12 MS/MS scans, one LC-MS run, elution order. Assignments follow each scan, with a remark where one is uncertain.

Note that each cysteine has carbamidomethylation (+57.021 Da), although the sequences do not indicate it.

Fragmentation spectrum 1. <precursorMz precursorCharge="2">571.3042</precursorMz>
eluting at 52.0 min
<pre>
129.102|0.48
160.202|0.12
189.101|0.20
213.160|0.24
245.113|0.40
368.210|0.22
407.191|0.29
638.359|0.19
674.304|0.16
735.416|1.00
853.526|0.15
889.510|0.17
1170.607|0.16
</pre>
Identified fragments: 638.359: y6+, 735.416: y7+, 368.210: y7++, 407.191: b3+
Top hit: KYDPPAPPTR
Conf.: low
Alternatives: none found

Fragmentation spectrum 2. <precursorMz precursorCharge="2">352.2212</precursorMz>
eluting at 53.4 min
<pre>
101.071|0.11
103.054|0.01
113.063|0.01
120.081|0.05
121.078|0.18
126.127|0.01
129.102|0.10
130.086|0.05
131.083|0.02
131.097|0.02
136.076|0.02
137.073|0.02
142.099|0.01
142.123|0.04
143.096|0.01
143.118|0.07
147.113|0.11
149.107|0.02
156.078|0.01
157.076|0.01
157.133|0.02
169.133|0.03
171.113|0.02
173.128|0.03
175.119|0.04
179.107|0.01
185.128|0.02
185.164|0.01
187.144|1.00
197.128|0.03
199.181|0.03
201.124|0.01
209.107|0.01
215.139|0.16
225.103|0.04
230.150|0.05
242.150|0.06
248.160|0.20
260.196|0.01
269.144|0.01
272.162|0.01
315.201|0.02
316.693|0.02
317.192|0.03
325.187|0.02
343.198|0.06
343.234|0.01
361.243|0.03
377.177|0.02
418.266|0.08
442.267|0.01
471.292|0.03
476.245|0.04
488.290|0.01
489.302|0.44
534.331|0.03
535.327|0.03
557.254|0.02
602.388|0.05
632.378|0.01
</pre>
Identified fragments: 147.113: y1+, 248.160: y2+, 361.243: y3+, 418.266: y4+, 489.302: y5+, 602.388: y6+, 215.139: b2+, 343.198: b4+, 129.102: y1-H2O+, 130.086: y1-NH3+, 230.150: y2-H2O+, 343.234: y3-H2O+, 201.124: y4-NH3++, 471.292: y5-H2O+, 197.128: b2-H2O+, 325.187: b4-H2O+, 187.144: a2+, 315.201: a4+, 143.118: internal GL-CO, 157.133: internal LA-CO, 171.113: internal GL, 185.128: internal LA, 242.150: internal LAG, 272.162: internal GLT
Top hit: TLAGLTK
Conf.: high
Alternatives: none found
Molecular formula: C31H58N8O10; Calculated mass: 702.4276 Da; Precursor error: +0.4 ppm; Backbone bonds with an ion: 6 of 6; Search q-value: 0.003; Residues whose order the peaks leave open: none

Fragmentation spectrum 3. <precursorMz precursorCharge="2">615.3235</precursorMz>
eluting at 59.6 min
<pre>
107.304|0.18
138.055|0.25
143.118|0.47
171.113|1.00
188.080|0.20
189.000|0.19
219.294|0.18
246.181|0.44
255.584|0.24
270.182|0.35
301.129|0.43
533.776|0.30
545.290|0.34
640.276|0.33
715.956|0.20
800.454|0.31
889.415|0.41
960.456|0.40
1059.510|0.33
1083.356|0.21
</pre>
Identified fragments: 246.181: y2+, 545.290: y5+, 889.415: y8+, 960.456: y9+, 171.113: b2+, 270.182: b3+, 143.118: a2+
Top hit: AVVANETPSDVK
Conf.: fairly high
Alternatives: none found
Molecular formula: C52H88N14O20; Calculated mass: 1228.6299 Da; Precursor error: +2.0 ppm; Backbone bonds with an ion: 5 of 11; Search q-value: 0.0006; Residues whose order the peaks leave open: A1-V2, N5-T7, P8-D10, V11-K12

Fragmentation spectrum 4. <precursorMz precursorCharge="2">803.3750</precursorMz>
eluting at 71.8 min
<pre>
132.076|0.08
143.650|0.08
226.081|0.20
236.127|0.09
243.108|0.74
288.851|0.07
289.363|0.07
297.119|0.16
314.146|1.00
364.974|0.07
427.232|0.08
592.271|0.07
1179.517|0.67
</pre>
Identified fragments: 1179.517: y10+, 243.108: b2+, 314.146: b3+, 427.232: b4+, 592.271: b11++, 226.081: b2-NH3+, 297.119: b3-NH3+
Top hit: NQAIPADDKDDFKE
Conf.: fairly high
Alternatives: none found
Molecular formula: C68H104N18O27; Calculated mass: 1604.7318 Da; Precursor error: +2.3 ppm; Backbone bonds with an ion: 4 of 13; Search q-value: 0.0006; Residues whose order the peaks leave open: N1-Q2, P5-D11, F12-E14

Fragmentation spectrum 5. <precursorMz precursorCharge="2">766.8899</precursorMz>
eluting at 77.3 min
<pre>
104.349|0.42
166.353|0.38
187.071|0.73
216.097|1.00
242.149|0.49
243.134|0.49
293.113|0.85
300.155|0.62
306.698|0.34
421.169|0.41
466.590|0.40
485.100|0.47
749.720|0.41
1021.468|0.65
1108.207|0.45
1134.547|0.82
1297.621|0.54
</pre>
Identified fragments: 1021.468: y8+, 1134.547: y9+, 187.071: b2+, 300.155: b3+
Top hit: EGLVLEETEEEKK
Conf.: fairly high
Alternatives: none found
Molecular formula: C65H109N15O27; Calculated mass: 1531.7617 Da; Precursor error: +2.3 ppm; Backbone bonds with an ion: 4 of 12; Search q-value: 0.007; Residues whose order the peaks leave open: E1-G2, E6-K13

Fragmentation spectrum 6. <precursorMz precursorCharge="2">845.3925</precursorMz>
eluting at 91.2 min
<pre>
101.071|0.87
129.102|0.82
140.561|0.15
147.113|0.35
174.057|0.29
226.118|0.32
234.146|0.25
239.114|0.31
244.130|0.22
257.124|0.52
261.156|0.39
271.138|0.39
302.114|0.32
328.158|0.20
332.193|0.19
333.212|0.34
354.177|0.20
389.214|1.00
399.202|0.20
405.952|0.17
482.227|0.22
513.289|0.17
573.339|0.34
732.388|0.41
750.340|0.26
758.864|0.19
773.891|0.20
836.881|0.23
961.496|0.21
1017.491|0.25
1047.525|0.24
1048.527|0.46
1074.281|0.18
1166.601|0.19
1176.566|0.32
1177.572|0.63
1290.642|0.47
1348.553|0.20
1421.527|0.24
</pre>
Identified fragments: 147.113: y1+, 261.156: y2+, 332.193: y3+, 389.214: y4+, 573.339: y6+, 1017.491: y10+, 758.864: y14++, 174.057: b1+, 302.114: b2+, 129.102: y1-H2O+, 244.130: y2-NH3+, 750.340: y14-NH3++, 836.881: parent-NH3++, 101.071: immonium Q
Top hit: (+42.01)-MQQDKDDDVALGANK
Conf.: high
Alternatives: none found
Molecular formula: C68H112N20O28S; Calculated mass: 1688.7676 Da; Precursor error: +1.7 ppm; Backbone bonds with an ion: 8 of 14; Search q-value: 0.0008; Residues whose order the peaks leave open: Q3-K5, D6-V9, A10-L11

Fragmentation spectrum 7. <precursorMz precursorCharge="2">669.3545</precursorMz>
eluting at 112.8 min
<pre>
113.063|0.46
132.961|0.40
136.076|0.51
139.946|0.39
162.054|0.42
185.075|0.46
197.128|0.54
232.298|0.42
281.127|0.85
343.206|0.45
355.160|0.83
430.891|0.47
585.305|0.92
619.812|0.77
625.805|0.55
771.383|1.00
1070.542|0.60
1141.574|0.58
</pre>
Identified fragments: 343.206: y3+, 585.305: y6+, 771.383: y7+, 1070.542: y10+, 1141.574: y11+, 619.812: y12++, 197.128: b2+, 355.160: internal PAGE
Top hit: VPAGELWAGNPAR
Conf.: high
Alternatives: none found
Molecular formula: C60H92N18O17; Calculated mass: 1336.6888 Da; Precursor error: +4.2 ppm; Backbone bonds with an ion: 6 of 12; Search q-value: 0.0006; Residues whose order the peaks leave open: G4-L6, A8-N10, P11-R13

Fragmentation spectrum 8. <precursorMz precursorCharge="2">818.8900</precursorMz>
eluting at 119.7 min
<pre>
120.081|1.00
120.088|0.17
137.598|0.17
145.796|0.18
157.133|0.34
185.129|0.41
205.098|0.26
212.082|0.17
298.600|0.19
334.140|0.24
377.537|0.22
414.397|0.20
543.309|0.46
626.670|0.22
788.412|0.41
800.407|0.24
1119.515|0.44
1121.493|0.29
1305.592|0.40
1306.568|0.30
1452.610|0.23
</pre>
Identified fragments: 543.309: y5+, 788.412: y8+, 1119.515: y11+, 1305.592: y13+, 185.129: b2+, 1306.568: b13+, 157.133: a2+, 205.098: internal FG, 334.140: internal FGE, 120.081: immonium F
Top hit: LAFGESDEASSPDALK
Conf.: fairly high
Alternatives: none found
Molecular formula: C70H109N17O28; Calculated mass: 1635.7628 Da; Precursor error: +1.6 ppm; Backbone bonds with an ion: 6 of 15; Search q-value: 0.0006; Residues whose order the peaks leave open: L1-A2, G4-E5, S6-E8, A9-S11, P12-D13, A14-K16

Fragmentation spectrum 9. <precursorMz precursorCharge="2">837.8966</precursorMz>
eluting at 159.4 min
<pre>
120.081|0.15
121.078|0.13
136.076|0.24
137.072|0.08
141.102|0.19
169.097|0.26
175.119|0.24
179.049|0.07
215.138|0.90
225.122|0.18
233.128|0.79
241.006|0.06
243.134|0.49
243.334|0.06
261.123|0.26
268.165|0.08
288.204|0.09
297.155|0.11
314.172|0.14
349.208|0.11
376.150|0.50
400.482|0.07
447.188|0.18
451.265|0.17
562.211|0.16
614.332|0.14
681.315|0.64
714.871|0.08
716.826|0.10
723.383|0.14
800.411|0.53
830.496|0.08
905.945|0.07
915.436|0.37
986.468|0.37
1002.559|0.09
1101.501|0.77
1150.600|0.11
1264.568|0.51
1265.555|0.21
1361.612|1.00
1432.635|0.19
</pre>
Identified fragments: 175.119: y1+, 288.204: y2+, 451.265: y3+, 614.332: y4+, 800.411: y5+, 915.436: y6+, 986.468: y7+, 1101.501: y8+, 1264.568: y9+, 1361.612: y10+, 681.315: y10++, 1432.635: y11+, 716.826: y11++, 243.134: b2+, 314.172: b3+, 225.122: b2-H2O+, 215.138: a2+, 141.102: internal AP-CO, 169.097: internal AP, 233.128: internal PY-CO, 261.123: internal PY, 376.150: internal PYD, 447.188: internal APYD, 562.211: internal PYDAD, 136.076: immonium Y
Top hit: ELAPYDADWYYIR
Conf.: high
Alternatives: none found
Molecular formula: C80H107N17O23; Calculated mass: 1673.7726 Da; Precursor error: +3.6 ppm; Backbone bonds with an ion: 11 of 12; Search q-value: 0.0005; Residues whose order the peaks leave open: E1-L2

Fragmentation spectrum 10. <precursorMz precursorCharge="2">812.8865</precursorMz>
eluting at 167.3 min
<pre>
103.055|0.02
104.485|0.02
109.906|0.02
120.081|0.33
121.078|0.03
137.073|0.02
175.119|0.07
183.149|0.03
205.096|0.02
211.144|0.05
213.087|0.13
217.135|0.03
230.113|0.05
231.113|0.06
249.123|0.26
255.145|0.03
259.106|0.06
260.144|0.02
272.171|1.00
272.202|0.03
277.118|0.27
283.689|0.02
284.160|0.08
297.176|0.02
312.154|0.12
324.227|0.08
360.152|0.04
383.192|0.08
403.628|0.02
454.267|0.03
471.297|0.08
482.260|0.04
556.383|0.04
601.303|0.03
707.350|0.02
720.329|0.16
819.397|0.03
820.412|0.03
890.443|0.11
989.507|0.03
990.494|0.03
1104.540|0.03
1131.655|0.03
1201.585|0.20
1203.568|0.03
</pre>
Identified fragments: 175.119: y1+, 272.171: y2+, 720.329: y6+, 819.397: y7+, 890.443: y8+, 989.507: y9+, 1104.540: y10+, 1201.585: y11+, 601.303: y11++, 277.118: b2+, 255.145: y2-NH3+, 259.106: b2-H2O+, 249.123: a2+, 205.096: internal GF, 213.087: internal PD, 312.154: internal PDV, 383.192: internal PDVA, 482.260: internal PDVAV, 120.081: immonium F
Top hit: EFFPDVAVGFEDPR
Conf.: high
Alternatives: none found
Molecular formula: C76H105N17O23; Calculated mass: 1623.7569 Da; Precursor error: +0.9 ppm; Backbone bonds with an ion: 9 of 13; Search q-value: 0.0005; Residues whose order the peaks leave open: E1-F2, G9-D12

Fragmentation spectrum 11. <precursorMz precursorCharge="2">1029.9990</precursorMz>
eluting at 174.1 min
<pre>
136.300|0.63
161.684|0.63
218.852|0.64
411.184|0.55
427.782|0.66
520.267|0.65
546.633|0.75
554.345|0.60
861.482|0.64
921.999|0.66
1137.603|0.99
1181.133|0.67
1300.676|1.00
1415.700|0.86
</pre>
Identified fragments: 520.267: y6+, 861.482: y9+, 1137.603: y11+, 1300.676: y12+, 1415.700: y13+, 411.184: b4-H2O+
Top hit: ELDANTDYYIDLLASGTGK
Conf.: fairly high
Alternatives: none found
Molecular formula: C90H139N21O34; Calculated mass: 2057.9793 Da; Precursor error: +2.0 ppm; Backbone bonds with an ion: 5 of 18; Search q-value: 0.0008; Residues whose order the peaks leave open: E1-T6, Y9-I10, D11-L13, A14-K19

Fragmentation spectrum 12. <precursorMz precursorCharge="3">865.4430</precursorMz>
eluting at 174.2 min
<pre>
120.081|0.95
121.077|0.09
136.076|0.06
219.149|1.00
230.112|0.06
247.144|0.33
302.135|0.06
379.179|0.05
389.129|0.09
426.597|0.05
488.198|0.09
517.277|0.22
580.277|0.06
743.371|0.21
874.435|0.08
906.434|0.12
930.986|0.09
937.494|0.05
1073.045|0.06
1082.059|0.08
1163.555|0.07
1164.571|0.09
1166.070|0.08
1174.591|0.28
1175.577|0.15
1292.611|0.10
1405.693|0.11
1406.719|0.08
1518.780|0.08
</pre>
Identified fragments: 517.277: y4+, 743.371: y6+, 906.434: y7+, 1292.611: y10+, 1405.693: y11+, 1518.780: y12+, 930.986: y15++, 1174.591: y20++, 247.144: b2+, 1073.045: y18-NH3++, 1166.070: y20-NH3++, 219.149: a2+, 230.112: internal TQ, 302.135: internal SDV, 389.129: internal ADSD, 120.081: immonium F, 136.076: immonium Y
Top hit: FVADSDVITQLLEEKYPEPCLK
Conf.: fairly high
Alternatives: none found
Molecular formula: C117H184N26O38S; Calculated mass: 2593.2986 Da; Precursor error: +3.3 ppm; Backbone bonds with an ion: 8 of 21; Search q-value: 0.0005; Residues whose order the peaks leave open: F1-V2, A3-V7, I8-Q10, E13-K15, P17-E18, P19-K22

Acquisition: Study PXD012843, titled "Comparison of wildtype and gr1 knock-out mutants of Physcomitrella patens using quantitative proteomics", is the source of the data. The biological material was derived from Physcomitrium patens. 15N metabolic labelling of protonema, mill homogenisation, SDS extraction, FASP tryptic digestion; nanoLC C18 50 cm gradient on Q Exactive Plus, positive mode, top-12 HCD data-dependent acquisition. Enzyme used for proteolysis: trypsin. Method used for fragmentation: HCD.